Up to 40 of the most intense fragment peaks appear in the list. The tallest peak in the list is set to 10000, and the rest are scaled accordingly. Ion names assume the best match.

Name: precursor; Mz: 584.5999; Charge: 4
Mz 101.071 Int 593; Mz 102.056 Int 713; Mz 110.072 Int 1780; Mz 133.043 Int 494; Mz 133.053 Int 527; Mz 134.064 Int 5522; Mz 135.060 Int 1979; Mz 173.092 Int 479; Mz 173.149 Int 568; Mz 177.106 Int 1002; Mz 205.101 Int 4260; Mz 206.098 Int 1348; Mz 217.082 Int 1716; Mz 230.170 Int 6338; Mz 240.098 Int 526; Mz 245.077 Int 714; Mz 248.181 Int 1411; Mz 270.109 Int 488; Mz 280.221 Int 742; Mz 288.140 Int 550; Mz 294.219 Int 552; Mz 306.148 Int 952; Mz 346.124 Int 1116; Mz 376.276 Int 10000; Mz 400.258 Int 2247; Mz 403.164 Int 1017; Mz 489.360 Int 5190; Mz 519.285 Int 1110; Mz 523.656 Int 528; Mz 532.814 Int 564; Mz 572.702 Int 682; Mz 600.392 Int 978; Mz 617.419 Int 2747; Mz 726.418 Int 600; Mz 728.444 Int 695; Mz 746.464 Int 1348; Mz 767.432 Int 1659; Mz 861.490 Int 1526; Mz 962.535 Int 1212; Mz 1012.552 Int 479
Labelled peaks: 376.276 = y(1) +K[TMT6plex]; 767.432 = y(4) +PYM; 294.219 = b(1)++ +[TMT6plex]-K[TMT6plex]; 400.258 = b(3)++ +PD; 532.814 = b(5)++ +QH; 523.656 = b(7)+++ +FK[TMT6plex]; 101.071 = imm(Q); 110.072 = imm(H); 230.170 = whole tag
Sequence: [TMT6plex]-K[TMT6plex]PDQHFK[TMT6plex]PYMK[TMT6plex]
How sure: 0.99
PTMs: a TMT 6/10/11-plex tag on the N-terminus, a TMT 6/10/11-plex tag on K1, a TMT 6/10/11-plex tag on K7 and a TMT 6/10/11-plex tag on K11
Molecular formula: C98[13C]16H179N21[15N]4O24S
Monoisotopic mass: 2334.3694 Da
Precursor mass error: +0.5 ppm
Explained intensity: 36%
Backbone bonds with an ion: 5 of 10
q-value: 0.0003
Measured neutral mass: 2334.370 Da
Residues the ladder does not order: P2-D3, Q4-H5, F6-K7, P8-M10

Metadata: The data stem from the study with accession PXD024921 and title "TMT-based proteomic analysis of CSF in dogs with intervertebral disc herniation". Sample source (organism): Canis lupus familiaris. Sample conditions: material: cerebrospinal fluid; multiplexed groups: intervertebral disc herniation and healthy control, with pooled internal standard. The digesting enzyme was trypsin. Run on Q Exactive Plus.